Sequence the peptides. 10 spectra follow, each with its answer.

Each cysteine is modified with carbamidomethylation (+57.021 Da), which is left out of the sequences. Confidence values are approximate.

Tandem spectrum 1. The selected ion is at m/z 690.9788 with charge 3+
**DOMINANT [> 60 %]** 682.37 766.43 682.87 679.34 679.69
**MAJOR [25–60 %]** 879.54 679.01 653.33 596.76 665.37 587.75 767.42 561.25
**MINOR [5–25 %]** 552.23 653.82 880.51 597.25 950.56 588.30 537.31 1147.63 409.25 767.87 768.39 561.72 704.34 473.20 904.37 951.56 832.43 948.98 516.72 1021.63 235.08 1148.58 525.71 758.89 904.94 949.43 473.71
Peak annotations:
- 766.43: y6
- 879.54: y7
- 653.33: b14^2
- 596.76: b13^2
- 665.37: y5
- 587.75: b13-H2O^2
- 767.42: y6 13C
- 561.25: b12^2
- 552.23: b12-H2O^2
- 880.51: y7 13C
- 950.56: y8
- 537.31: y4
- 409.25: y3
- 767.87: b16^2
- 473.20: b10-H2O^2
- 904.37: b18-H2O^2
- 951.56: y8 13C
- 948.98: b19^2
- 516.72: b11-H2O^2 or y14^3
- 1021.63: y9
- 235.08: b5^2
- 525.71: b11^2
- 758.89: b16-H2O^2
Rank 1: ESGHGGGHEDSAALTQQYAR
Probability correct: 0.90
Chemical formula: C84H127N29O33 | Theoretical neutral mass: 2069.9151 Da | Error: -0.3 ppm | Protein's organism: Acidithiobacillus caldus | Precursor neutral mass: 2069.915 Da | Stretches of unproven order: E1-G5, G6-S11, Y18-A19

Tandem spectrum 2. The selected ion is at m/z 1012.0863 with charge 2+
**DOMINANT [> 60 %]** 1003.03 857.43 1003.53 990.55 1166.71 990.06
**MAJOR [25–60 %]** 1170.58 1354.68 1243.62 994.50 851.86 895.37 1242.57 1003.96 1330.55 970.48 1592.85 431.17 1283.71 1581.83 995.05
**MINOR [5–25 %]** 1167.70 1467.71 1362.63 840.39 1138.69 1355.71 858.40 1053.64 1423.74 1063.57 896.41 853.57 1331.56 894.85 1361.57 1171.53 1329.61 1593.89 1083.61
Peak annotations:
- 1003.03: p-H2O^2
- 857.43: y8
- 1166.71: b11
- 1170.58: y11
- 1354.68: y13
- 970.48: y9
- 1592.85: b15
- 431.17: y4
- 1283.71: y12
- 1581.83: y15
- 1167.70: b11 13C
- 1467.71: y14
- 840.39: y8-NH3
- 1138.69: a11
- 1355.71: y13 13C
- 858.40: y8 13C
- 1053.64: b10
- 853.57: b8
- 1171.53: y11 13C
- 1593.89: b15 13C
- 1083.61: y10
Rank 1: ATIRNLALSLLPVTENAAR
Probability correct: 0.99
Chemical formula: C88H155N27O27 | Theoretical neutral mass: 2022.1586 Da | Error: -0.3 ppm | Protein's organism: Acidithiobacillus caldus | Precursor neutral mass: 2022.158 Da | Stretches of unproven order: A1-R4, P12-E15, N16-R19

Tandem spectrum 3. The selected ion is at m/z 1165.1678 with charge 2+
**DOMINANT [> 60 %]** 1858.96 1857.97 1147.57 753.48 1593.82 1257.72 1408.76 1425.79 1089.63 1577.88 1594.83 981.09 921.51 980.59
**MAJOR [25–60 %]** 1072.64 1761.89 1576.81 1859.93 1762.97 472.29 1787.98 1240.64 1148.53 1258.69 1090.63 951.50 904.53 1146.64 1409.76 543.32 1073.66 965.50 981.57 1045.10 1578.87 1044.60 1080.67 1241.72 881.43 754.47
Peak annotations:
- 1858.96: b21 13C
- 1857.97: b21
- 753.48: y7
- 1593.82: y17
- 1257.72: y13
- 1408.76: b16
- 1425.79: y15
- 1089.63: y11
- 1577.88: b18 13C
- 1594.83: y17 13C
- 921.51: y9
- 980.59: y21^2
- 1072.64: b12
- 1761.89: y19
- 1576.81: b18
- 1762.97: y19 13C
- 472.29: y4
- 1240.64: b14
- 1258.69: y13 13C
- 1090.63: y11 13C
- 904.53: b10
- 1409.76: b16 13C
- 543.32: y5
- 1073.66: b12 13C
- 1044.60: y22^2 or a12
- 1241.72: b14 13C
- 881.43: y19^2
- 754.47: y7 13C
Rank 1: VAAKPTPAPAPAPAPAPAPIAPVEK
Probability correct: 0.90
Chemical formula: C109H177N27O29 | Theoretical neutral mass: 2328.3206 Da | Error: +0.2 ppm | Protein's organism: Acidithiobacillus caldus | Precursor neutral mass: 2328.321 Da | Stretches of unproven order: V1-K4, P5-T6, P7-A8, P9-A10, P11-A12, P13-A14, P15-A16, P17-A18, P19-I20, P22-K25

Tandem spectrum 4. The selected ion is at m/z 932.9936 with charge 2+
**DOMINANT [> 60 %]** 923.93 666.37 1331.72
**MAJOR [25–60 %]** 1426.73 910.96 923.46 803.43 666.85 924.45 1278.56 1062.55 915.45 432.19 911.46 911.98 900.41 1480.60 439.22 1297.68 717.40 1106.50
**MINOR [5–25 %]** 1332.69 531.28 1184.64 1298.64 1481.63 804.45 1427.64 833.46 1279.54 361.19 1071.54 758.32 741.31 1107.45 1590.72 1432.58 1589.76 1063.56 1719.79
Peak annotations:
- 923.93: p-H2O^2
- 666.37: y11^2
- 1331.72: y11
- 1426.73: b13
- 803.43: b7
- 1062.55: y9
- 900.41: b8
- 439.22: y3
- 1297.68: b12
- 1332.69: y11 13C
- 1184.64: b11
- 1298.64: b12 13C
- 804.45: b7 13C
- 1427.64: b13 13C
- 1071.54: b10
- 1590.72: b14 13C
- 1589.76: b14
- 1063.56: y9 13C
Rank 1: ISAFDIRPGNILEYEK
Probability correct: 0.99
Chemical formula: C85H133N21O26 | Theoretical neutral mass: 1863.9731 Da | Error: -0.2 ppm | Protein's organism: Acidithiobacillus caldus | Precursor neutral mass: 1863.973 Da | Stretches of unproven order: I1-D5, I6-R7, G9-N10, E15-K16

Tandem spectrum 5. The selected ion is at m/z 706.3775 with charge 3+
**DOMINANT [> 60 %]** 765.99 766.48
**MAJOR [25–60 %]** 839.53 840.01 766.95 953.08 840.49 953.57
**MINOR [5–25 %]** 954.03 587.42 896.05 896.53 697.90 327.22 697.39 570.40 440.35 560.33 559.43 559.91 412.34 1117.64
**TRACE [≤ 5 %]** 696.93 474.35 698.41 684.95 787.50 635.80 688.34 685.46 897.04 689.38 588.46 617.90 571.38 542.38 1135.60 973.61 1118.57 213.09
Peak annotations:
- 765.99: y14^2
- 839.53: y15^2
- 953.08: y17^2
- 587.42: b5
- 896.05: y16^2
- 327.22: b3
- 440.35: b4
- 559.43: a5
- 559.91: y10^2
- 213.09: b2
Rank 1: VLNIFPSIDTPTCAASVRR
Probability correct: 0.90
Chemical formula: C92H153N27O28S | Theoretical neutral mass: 2116.1099 Da | Error: +0.4 ppm | Protein's organism: Acidithiobacillus caldus | Precursor neutral mass: 2116.111 Da | Stretches of unproven order: V1-L2, P6-D9, T10-R19

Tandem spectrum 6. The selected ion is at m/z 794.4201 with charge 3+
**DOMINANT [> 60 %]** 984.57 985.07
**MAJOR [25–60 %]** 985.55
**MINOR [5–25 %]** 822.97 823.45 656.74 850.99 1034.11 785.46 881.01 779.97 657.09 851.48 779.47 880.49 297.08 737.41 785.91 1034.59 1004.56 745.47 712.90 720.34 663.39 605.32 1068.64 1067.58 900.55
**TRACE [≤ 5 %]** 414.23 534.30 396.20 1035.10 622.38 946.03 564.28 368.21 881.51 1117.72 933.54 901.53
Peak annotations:
- 984.57: y19^2
- 656.74: y19^3
- 850.99: y16^2
- 1034.11: y20^2
- 785.46: y7
- 297.08: b3-H2O
- 712.90: y14^2
- 663.39: b7-H2O
- 1068.64: b21^2
- 1067.58: y10
- 900.55: y17^2
- 414.23: b4
- 534.30: y10^2
- 396.20: b4-H2O
- 564.28: b6-H2O
- 1117.72: y22-H2O^2
Rank 1: EGQVPAVLYGDGKPANPLSLEAR
Probability correct: 0.90
Chemical formula: C105H169N29O34 | Theoretical neutral mass: 2380.2387 Da | Error: -0.1 ppm | Protein's organism: Acidithiobacillus caldus | Precursor neutral mass: 2380.238 Da | Stretches of unproven order: E1-Q3, P5-A6, L8-Y9, G10-K13, P14-N16, P17-E21, A22-R23

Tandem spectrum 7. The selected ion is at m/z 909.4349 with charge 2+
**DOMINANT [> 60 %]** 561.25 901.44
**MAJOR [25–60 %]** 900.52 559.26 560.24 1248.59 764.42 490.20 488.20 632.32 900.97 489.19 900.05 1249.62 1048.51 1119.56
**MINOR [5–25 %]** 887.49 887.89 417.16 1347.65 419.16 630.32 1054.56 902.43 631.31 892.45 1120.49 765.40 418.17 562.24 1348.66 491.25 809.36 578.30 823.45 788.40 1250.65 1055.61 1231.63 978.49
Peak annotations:
- 561.25: y5-NH3
- 901.44: y8
- 900.52: p-H2O^2
- 1248.59: y11
- 764.42: y7
- 1249.62: y11 13C
- 1048.51: y9
- 1119.56: y10
- 1347.65: y12
- 1054.56: b10
- 902.43: y8 13C
- 1120.49: y10 13C
- 765.40: y7 13C
- 562.24: y5-NH3 13C
- 1348.66: y12 13C
- 491.25: y4
- 578.30: y5
- 823.45: y15^2
- 1055.61: b10 13C
- 1231.63: y11-NH3
Rank 1: TAANLVEAFHGESMANR
Probability correct: 0.99
Chemical formula: C76H120N24O26S | Theoretical neutral mass: 1816.8526 Da | Error: +1.4 ppm | Protein's organism: Acidithiobacillus caldus | Precursor neutral mass: 1816.855 Da | Stretches of unproven order: T1-A2, A3-L5, G11-E12, M14-R17

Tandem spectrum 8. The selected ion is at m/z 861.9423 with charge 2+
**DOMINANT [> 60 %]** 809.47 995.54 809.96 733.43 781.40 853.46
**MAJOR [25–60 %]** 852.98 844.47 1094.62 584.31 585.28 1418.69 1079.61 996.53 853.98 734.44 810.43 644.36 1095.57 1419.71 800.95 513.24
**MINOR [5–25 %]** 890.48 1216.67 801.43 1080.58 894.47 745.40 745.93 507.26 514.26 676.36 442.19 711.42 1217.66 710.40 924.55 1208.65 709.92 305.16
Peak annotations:
- 809.47: b15^2
- 995.54: y9
- 781.40: y7
- 852.98: p-H2O^2
- 1094.62: y10
- 1418.69: b13
- 1079.61: b10
- 996.53: y9 13C
- 644.36: y6
- 1095.57: y10 13C
- 1419.71: b13 13C
- 1216.67: b11
- 1080.58: b10 13C
- 894.47: y8
- 745.40: b14^2
- 507.26: y5
- 711.42: b7-NH3
- 1217.66: b11 13C
- 710.40: b7-H2O
- 924.55: b9-H2O
- 709.92: b13^2
- 305.16: y3
Rank 1: LSNNSLVTIHHSDAKS
Probability correct: 0.99
Chemical formula: C72H119N23O26 | Theoretical neutral mass: 1721.8697 Da | Error: +0.2 ppm | Protein's organism: Acidithiobacillus caldus | Precursor neutral mass: 1721.870 Da | Stretches of unproven order: L1-L6, S12-D13

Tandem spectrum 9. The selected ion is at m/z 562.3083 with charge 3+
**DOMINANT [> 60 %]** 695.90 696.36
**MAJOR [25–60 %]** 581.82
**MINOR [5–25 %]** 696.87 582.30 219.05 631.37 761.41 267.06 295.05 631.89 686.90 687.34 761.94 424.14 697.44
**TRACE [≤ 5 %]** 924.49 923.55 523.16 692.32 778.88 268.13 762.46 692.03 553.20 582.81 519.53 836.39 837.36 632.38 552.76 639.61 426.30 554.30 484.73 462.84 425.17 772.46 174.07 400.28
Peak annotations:
- 695.90: y13^2
- 581.82: y11^2
- 631.37: y12^2
- 267.06: a2
- 295.05: b2
- 686.90: y13-H2O^2
- 424.14: b3
- 523.16: b4
- 425.17: b3 13C
- 772.46: y7
Rank 1: YMEVPGHVAEAIIKK
Probability correct: 0.90
Chemical formula: C77H125N19O21S | Theoretical neutral mass: 1683.9018 Da | Error: +0.7 ppm | Protein's organism: Acidithiobacillus caldus | Precursor neutral mass: 1683.903 Da | Stretches of unproven order: Y1-M2, P5-V8, A9-K15

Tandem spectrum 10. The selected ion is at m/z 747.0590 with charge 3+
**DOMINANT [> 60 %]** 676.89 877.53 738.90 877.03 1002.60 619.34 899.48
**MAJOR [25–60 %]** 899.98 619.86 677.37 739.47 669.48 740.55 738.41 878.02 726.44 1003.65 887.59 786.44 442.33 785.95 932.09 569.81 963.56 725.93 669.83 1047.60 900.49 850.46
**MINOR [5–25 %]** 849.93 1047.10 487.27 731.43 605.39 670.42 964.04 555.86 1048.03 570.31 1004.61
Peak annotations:
- 676.89: b12^2
- 877.03: y15^2
- 1002.60: y9
- 619.34: b11^2
- 899.48: b16^2
- 669.48: y6
- 740.55: y7
- 1003.65: y9 13C
- 887.59: y8
- 442.33: y4
- 785.95: b14^2
- 569.81: b10^2
- 849.93: b15^2
- 1047.10: b19^2
- 487.27: b5
Rank 1: SNLGDPHRNFVDFAQVPVVK
Probability correct: 0.99
Chemical formula: C101H155N29O29 | Theoretical neutral mass: 2238.1546 Da | Error: +0.3 ppm | Protein's organism: Acidithiobacillus caldus | Precursor neutral mass: 2238.155 Da | Stretches of unproven order: S1-D5, P6-F10, P17-V19

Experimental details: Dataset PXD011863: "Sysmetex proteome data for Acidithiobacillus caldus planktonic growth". Origin (species): Acidithiobacillus caldus. Part of a biomining project studying planktonic and mineral-attached (biofilm) cells of acidophilic bacteria during chalcopyrite bioleaching, alone or in combinations and inoculation orders. This dataset holds proteomes of planktonic Acidithiobacillus caldus cells. The proteins underwent trypsin digestion. Instrument: LTQ Orbitrap Elite. Expect fragment mass errors of up to 0.5 m/z.